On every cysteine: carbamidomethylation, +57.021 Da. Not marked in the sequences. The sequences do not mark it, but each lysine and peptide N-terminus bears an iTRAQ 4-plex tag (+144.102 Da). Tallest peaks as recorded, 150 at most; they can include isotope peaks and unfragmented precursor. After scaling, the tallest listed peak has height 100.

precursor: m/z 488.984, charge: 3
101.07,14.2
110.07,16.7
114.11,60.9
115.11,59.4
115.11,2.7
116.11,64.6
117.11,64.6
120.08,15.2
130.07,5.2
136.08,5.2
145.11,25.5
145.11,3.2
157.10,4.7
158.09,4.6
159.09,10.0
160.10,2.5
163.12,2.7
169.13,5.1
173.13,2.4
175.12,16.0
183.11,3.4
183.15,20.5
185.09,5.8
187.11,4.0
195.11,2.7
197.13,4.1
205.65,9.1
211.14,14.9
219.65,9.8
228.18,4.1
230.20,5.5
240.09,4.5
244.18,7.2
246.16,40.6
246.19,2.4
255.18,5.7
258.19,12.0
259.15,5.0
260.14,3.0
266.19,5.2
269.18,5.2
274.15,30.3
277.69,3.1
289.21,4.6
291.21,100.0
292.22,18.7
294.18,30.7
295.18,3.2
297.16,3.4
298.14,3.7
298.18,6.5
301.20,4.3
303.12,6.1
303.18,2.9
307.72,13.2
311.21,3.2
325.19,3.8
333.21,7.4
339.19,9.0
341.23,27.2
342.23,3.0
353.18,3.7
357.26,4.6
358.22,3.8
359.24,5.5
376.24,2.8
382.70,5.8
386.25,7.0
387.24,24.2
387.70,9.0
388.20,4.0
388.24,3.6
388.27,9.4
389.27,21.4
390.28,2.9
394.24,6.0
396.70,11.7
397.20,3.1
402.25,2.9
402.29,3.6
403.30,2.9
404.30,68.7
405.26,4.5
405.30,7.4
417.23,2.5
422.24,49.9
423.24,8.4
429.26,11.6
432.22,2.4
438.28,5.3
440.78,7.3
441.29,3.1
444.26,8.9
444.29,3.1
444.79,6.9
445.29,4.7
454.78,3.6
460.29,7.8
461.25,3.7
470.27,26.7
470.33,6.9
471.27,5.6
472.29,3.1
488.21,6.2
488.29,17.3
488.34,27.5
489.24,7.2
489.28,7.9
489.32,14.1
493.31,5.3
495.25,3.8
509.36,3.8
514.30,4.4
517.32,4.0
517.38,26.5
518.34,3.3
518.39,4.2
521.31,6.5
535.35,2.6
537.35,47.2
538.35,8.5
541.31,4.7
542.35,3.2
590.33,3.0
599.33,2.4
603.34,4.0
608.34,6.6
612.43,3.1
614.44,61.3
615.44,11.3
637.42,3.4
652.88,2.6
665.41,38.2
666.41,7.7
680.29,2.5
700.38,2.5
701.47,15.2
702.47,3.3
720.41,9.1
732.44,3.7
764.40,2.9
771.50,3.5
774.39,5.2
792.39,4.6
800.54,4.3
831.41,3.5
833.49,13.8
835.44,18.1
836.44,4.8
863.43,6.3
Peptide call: VPPVQVSPLIK
Probability: 99%
Other contenders: none close
Elemental formula: C64[13C]6H121N15[15N]2O16
Calculated monoisotopic mass: 1463.9319 Da
Matched intensity: 53%
Backbone bonds with an ion: 10 of 10
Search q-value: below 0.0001
Protein: ATP synthase F(0) complex subunit e, mitochondrial (Atp5me, Q06185)
Order not fixed by the main ion series: none
Fragment annotation:
ion	m/z
y1	291.21
y2	404.30
reporter ion	116.11
reporter ion	117.11
y4	614.44
reporter ion	114.11
reporter ion	115.11
internal-PPVQ	422.24
b4	537.35
b5	665.41
internal-PPV	294.18
b2	341.23
y3	517.38
intact tag	145.11
y1 isotope	292.22
y5	701.47
imm. Q	101.07
y4++	307.72
y4 isotope	615.44
b4 isotope	538.35
internal-PPVQ isotope	423.24
b5 isotope	666.41
y2 isotope	405.30
b1	244.18
internal-PPVQVS	608.34
internal-SPL	298.18
internal-PPVQV	521.31
b3	438.28
y6	800.54
y3 isotope	518.39
a4	509.36
internal-PVQ	325.19
a5	637.42
y5 isotope	702.47
internal-PPV isotope	295.18
b2 isotope	342.23
reporter ion	115.11

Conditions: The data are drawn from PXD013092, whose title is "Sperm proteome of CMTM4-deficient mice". Sample organism: Mus musculus. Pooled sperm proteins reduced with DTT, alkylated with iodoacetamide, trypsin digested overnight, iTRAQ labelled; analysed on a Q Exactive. Experimental condition: material: sperm; itraq mix: Cmtm4 knockout and wild type. Peptides were generated by digestion with trypsin. For these measurements the instrument was Q Exactive.